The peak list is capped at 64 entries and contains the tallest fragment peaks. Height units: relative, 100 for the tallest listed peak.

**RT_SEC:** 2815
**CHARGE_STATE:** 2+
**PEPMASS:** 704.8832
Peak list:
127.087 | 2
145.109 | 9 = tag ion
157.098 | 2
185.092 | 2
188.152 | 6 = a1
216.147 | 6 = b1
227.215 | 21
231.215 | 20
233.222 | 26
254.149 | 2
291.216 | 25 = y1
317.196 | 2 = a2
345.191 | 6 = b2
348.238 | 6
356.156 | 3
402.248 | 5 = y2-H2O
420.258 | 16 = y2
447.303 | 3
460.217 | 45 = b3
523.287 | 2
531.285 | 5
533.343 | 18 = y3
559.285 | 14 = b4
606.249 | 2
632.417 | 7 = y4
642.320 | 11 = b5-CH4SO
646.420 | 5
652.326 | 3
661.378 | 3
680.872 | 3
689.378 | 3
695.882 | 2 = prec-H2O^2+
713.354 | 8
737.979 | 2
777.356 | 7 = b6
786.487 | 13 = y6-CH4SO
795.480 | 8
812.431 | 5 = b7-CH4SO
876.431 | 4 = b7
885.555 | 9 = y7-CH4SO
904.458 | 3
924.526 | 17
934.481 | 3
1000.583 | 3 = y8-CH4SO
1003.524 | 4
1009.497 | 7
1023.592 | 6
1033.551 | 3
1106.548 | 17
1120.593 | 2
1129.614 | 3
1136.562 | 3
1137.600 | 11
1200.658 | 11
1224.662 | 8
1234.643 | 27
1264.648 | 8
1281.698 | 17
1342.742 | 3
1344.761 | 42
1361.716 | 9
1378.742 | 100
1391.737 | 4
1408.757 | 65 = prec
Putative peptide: [iTRAQ4plex]-AEDVM[Oxidation]AVIEK[iTRAQ4plex] [very strong]
Modifications: an iTRAQ 4-plex tag on the N-terminus, oxidation on M5 and an iTRAQ 4-plex tag on K10; Chemical formula: C55[13C]6H105N13[15N]2O20S; Precursor mass error: -0.3 ppm; Intensity explained: 39%; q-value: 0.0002; Protein: Adenylosuccinate synthetase (purA, Q5F9J5); Position in protein: 185-194; Species: Neisseria gonorrhoeae

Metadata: The sample was prepared from Neisseria gonorrhoeae. For digestion, trypsin was used. The mass spectrometer was Q Exactive.